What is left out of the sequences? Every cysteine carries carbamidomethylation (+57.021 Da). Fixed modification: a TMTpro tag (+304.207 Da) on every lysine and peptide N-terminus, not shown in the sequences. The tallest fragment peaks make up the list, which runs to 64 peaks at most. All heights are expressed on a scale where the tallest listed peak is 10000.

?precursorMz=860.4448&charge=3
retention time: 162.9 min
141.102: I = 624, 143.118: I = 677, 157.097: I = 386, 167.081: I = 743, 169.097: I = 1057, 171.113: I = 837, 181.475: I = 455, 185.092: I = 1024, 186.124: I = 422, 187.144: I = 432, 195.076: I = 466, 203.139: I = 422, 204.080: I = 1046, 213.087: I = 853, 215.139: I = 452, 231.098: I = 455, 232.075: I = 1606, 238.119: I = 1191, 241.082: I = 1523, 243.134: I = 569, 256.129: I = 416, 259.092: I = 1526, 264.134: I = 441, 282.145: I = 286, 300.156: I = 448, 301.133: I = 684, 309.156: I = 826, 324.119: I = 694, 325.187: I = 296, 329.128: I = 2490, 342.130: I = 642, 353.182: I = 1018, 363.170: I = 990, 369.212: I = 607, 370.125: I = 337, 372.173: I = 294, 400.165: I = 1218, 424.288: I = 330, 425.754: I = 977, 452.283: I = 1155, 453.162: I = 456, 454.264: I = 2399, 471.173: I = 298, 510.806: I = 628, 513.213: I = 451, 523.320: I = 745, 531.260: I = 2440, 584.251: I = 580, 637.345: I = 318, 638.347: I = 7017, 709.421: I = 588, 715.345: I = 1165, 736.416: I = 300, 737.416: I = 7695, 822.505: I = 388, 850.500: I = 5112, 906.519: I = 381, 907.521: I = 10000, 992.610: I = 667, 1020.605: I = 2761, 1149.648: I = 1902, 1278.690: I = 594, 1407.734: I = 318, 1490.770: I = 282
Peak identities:
907.521 b6
737.416 b4
638.347 b3
850.500 b5
1020.605 b7
329.128 int(PAC)
531.260 y5
1149.648 b8
232.075 int(AC)
259.092 int(EE)
241.082 int(EE-18)
400.165 int(PACA)
238.119 int(SPA-18)
715.345 y7
452.283 b1
169.097 int(PA)
204.080 int(AC-28)
185.092 int(PS)
353.182 int(PSPA)
363.170 y3
213.087 int(ET-18)
171.113 int(LG)
523.320 b2
167.081 int(PS-18)
143.118 int(LG-28)
992.610 a7
141.102 int(PA-28)
1278.690 b9
709.421 a4
584.251 int(PSPACA)
243.134 int(LE)
231.098 int(ET)
215.139 int(TL)
513.213 int(PSPAC)
300.156 int(GLE)
264.134 int(PSP-18)
187.144 int(TL-28)
203.139 y2
256.129 int(SPA)
822.505 a5
157.097 int(PS-28)
424.288 a1
1407.734 b10
282.145 int(PSP)
1490.770 b11-18
Peptide: FADVLGLEEETLGSVPSPACAL
How sure: 99%
PTMs: only the fixed ones
Molecular formula: C108[13C]7H184N24[15N]2O38S
Theoretical neutral mass: 2578.3161 Da
Precursor error: -1.4 ppm
Source protein: Ubiquitin carboxyl-terminal hydrolase isozyme L1 (Uchl1, Q9R0P9)
Species: Mus musculus
Residues whose order the peaks leave open: T11-V15, P16-S17, P18-A19, A21-L22

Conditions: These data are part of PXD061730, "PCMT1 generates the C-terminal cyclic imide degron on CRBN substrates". The study covers Homo sapiens and Mus musculus. Urea lysis, reduction and alkylation, methanol-chloroform precipitation, Lys-C/trypsin digestion, TMTpro 16-plex labelling, high-pH reverse-phase fractionation into 20 pooled fractions, LC-MS/MS on an Orbitrap Eclipse. Experimental condition: run type: fraction series; material: hippocampus; tmt channels: wild type and Crbn knockout mice (4 each); fraction: 7. Proteins were subjected to digestion with trypsin. Setup: Orbitrap Eclipse, HCD.